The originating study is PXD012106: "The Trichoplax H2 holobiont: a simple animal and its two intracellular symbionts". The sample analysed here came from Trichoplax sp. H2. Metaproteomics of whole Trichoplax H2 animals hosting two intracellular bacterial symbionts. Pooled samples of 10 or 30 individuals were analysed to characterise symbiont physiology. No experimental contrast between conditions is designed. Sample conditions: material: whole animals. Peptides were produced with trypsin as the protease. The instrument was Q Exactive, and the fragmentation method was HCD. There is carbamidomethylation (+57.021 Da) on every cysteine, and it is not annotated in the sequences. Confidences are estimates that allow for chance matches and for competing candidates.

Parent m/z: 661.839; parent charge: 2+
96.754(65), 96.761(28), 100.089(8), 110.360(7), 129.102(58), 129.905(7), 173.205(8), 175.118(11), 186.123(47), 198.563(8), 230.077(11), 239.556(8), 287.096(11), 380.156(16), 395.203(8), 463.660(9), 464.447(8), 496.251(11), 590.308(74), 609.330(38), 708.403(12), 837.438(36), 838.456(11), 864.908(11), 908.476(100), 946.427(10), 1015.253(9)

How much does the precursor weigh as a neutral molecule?
1321.663 Da; that is (m/z − 1.00728) times 2.

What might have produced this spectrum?
#1 DNGKAEVITGYR 0.99

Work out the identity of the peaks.
908.48  y8
609.33  y5
837.44  y7
708.40  y6
496.25  y4
175.12  y1
287.10  b3
230.08  b2
395.20  y3

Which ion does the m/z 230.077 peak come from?
The peak at m/z 230.077 is b2: the first 2 residues (DN), charge 1+.

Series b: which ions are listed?
b2 and b3.